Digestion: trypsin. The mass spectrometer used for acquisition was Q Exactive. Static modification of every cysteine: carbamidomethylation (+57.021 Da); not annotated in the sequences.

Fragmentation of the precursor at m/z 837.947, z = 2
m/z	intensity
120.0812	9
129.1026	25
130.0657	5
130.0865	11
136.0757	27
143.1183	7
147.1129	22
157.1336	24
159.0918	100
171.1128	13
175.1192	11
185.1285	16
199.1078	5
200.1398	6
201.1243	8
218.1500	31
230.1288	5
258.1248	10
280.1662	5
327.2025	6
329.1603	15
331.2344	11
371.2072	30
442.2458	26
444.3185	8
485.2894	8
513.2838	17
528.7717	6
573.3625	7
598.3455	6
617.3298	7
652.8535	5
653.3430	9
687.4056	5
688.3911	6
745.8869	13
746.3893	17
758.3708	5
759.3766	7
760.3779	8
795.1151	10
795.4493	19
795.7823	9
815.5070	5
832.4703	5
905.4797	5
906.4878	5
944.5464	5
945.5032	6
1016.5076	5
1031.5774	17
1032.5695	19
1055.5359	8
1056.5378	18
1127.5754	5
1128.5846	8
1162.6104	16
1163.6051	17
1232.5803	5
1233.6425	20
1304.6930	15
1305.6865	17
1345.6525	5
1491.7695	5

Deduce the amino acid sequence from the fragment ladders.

Taking the precursor at m/z 837.947 with its charge of 2+, we get a neutral mass of 1673.879 Da.

We read the y series from the C-terminus, starting from water plus a proton (19.018):
y1 147.1129: +128.0951 = K
y2 218.1500: +71.0371 = A
y3 331.2344: +113.0844 = L/I
y4 444.3185: +113.0841 = L/I
y5 573.3625: +129.0440 = E
y6 687.4056: +114.0431 = N
y7 815.5070: +128.1014 = K
y8 944.5464: +129.0394 = E
y9 1031.5774: +87.0310 = S
y10 1162.6104: +131.0330 = M
y11 1233.6425: +71.0321 = A
y12 1304.6930: +71.0505 = A
Between the last y ion and the whole peptide (MH+): 370.19 = an unread stretch

b-ion series, N-terminus onward, starting at 1.007 (a proton):
b2 185.1285: +184.1212 = tentatively A + L/I, order unknown
b3 371.2072: +186.0787 = W
b4 442.2458: +71.0386 = A
b5 513.2838: +71.0380 = A

These steps get as far as {184.1212}WAAMSEKNELLAK, leaving the gaps open. L is written for L/I.

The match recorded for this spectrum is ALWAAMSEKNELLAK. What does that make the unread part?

184.1212: AL, 184.121 by calculation
The whole peptide comes to 1673.881 Da, against 1673.879 measured.

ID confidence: 0.99
Identified fragments:
- 159.0918: immonium W
- 218.1500: y2
- 371.2072: b3
- 442.2458: b4
- 129.1026: y1-18
- 157.1336: a2
- 147.1129: y1
- 1233.6425: y11
- 1305.6865: y12 13C
- 746.3893: y13^2+ 13C
- 1031.5774: y9
- 513.2838: b5
- 1163.6051: y10 13C
- 1162.6104: y10
- 185.1285: b2
- 1304.6930: y12
- 329.1603: internal WAA
- 745.8869: y13^2+
- 130.0865: y1-17
- 331.2344: y3
- 258.1248: internal WA
- 485.2894: a5
- 444.3185: y4
- 201.1243: y2-17
- 617.3298: y11^2+
- 573.3625: y5
- 200.1398: y2-18
- 652.8535: y12^2+
- 815.5070: y7
- 944.5464: y8
- 687.4056: y6
- 230.1288: internal WA-28